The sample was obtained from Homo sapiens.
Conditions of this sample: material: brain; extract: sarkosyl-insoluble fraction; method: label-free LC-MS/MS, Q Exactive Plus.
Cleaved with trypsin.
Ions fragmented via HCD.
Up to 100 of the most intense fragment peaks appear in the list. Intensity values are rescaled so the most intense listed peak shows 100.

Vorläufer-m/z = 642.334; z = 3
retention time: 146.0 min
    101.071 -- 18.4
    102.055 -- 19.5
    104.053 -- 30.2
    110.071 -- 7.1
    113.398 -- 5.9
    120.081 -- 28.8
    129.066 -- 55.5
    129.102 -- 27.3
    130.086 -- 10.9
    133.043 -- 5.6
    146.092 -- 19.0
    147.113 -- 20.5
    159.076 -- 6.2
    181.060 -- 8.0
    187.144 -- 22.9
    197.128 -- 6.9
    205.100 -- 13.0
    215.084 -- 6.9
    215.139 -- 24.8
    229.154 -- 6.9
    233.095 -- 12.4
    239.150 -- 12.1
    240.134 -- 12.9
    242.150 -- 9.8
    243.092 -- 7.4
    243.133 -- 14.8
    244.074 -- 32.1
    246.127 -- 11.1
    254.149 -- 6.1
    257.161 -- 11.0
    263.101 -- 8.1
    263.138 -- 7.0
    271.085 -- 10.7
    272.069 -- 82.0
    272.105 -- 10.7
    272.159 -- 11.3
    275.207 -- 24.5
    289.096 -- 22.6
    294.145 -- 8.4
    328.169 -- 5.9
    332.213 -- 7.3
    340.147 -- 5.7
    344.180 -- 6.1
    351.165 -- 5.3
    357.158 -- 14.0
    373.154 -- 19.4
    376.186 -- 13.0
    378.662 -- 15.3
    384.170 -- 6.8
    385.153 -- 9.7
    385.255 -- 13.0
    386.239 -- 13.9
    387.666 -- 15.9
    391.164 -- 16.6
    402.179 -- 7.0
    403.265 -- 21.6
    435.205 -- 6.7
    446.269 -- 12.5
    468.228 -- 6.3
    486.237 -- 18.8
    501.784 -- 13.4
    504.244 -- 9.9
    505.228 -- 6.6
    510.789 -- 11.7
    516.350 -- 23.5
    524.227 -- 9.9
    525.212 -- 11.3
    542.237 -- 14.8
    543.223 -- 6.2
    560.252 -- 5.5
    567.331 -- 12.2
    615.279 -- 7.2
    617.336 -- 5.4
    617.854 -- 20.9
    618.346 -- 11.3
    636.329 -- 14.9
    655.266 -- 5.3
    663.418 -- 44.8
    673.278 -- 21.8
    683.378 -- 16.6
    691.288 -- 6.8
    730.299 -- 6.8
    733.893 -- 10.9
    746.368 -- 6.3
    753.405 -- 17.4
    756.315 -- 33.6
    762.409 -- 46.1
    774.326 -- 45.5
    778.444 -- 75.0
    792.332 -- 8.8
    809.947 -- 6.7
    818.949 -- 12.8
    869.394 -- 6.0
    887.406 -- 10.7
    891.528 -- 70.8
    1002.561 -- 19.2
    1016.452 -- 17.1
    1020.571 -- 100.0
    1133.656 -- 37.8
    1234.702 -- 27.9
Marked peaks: 147.113 -> y1; 275.207 -> y2; 403.265 -> y3; 516.350 -> y4; 663.418 -> y5; 332.213 -> y5^2+; 778.444 -> y6; 891.528 -> y7; 446.269 -> y7^2+; 1020.571 -> y8; 510.789 -> y8^2+; 1133.656 -> y9; 567.331 -> y9^2+; 1234.702 -> y10; 617.854 -> y10^2+; 683.378 -> y11^2+; 733.893 -> y12^2+; 762.409 -> y13^2+; 818.949 -> y14^2+; 289.096 -> b2; 402.179 -> b3; 560.252 -> b5; 691.288 -> b6; 792.332 -> b7; 129.102 -> y1-H2O; 130.086 -> y1-NH3; 385.255 -> y3-H2O; 386.239 -> y3-NH3; 1002.561 -> y8-H2O; 501.784 -> y8-H2O^2+; 753.405 -> y13-H2O^2+; 809.947 -> y14-H2O^2+; 271.085 -> b2-H2O; 272.069 -> b2-NH3; 384.170 -> b3-H2O; 385.153 -> b3-NH3; 542.237 -> b5-H2O; 543.223 -> b5-NH3; 673.278 -> b6-H2O; 774.326 -> b7-H2O; 887.406 -> b8-H2O; 1016.452 -> b9-H2O; 101.071 -> a1; 636.329 -> parent-H2O^3+; 159.076 -> internal GT; 187.144 -> internal TI-CO; 197.128 -> internal TI-H2O; 205.100 -> internal TM-CO; 215.084 -> internal TM-H2O; 215.139 -> internal TI; 233.095 -> internal TM; 242.150 -> internal LQ; 243.133 -> internal IE; 254.149 -> internal IGT-H2O; 257.161 -> internal QK; 263.101 -> internal DF; 272.159 -> internal IGT; 344.180 -> internal TIE; 376.186 -> internal IDF; 391.164 -> internal GTMT; 504.244 -> internal DFLQ; 505.228 -> internal EIDF; 102.055 -> immonium E; 104.053 -> immonium M; 120.081 -> immonium F; 133.043 -> immonium C(cam)
Proposed peptide: QC[Carbamidomethyl]IGTMTIEIDFLQKK
Est. probability: 99%
Explained intensity: 76%; Cleavages seen: 14 of 15; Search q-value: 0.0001; Species: Homo sapiens; Precursor neutral mass: 1923.980 Da; Order not fixed by the main ion series: Q1-C2